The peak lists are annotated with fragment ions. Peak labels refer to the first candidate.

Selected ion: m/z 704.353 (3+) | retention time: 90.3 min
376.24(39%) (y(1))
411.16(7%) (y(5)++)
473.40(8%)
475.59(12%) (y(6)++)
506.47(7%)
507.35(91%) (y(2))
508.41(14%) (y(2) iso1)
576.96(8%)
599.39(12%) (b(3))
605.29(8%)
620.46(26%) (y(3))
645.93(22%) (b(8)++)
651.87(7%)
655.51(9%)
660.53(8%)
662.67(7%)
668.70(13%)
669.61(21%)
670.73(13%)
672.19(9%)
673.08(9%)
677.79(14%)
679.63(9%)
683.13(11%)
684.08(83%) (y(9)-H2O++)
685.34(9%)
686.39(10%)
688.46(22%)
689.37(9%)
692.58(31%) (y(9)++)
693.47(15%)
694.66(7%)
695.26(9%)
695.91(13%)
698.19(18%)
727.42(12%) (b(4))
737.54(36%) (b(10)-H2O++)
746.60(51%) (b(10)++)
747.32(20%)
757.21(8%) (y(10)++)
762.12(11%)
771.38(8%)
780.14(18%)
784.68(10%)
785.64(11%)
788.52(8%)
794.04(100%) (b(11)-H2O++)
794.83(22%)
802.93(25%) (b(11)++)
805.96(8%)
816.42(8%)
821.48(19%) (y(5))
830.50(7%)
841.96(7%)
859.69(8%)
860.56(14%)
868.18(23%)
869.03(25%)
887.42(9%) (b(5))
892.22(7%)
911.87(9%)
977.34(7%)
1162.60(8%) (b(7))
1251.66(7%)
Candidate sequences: {"[+229.1629]-QLQQC[+57.0215]DC[+57.0215]QNSLMK[+229.1629]": 0.99}
Modified residues: a TMT 6/10/11-plex tag on the N-terminus, carbamidomethylation on C5, carbamidomethylation on C7 and a TMT 6/10/11-plex tag on K13 | Calculated monoisotopic mass: 2110.0375 Da | Cleavages seen: 8 of 12 | Precursor neutral mass: 2110.037 Da | Residues the ladder does not order: Q1-Q3, D6-C7, N9-S10

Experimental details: Biological source: Homo sapiens. The protease here was trypsin. Instrument used: Orbitrap Fusion. Fragmentation used: CID. Low-resolution MS/MS; allow 0.5 m/z on fragment masses.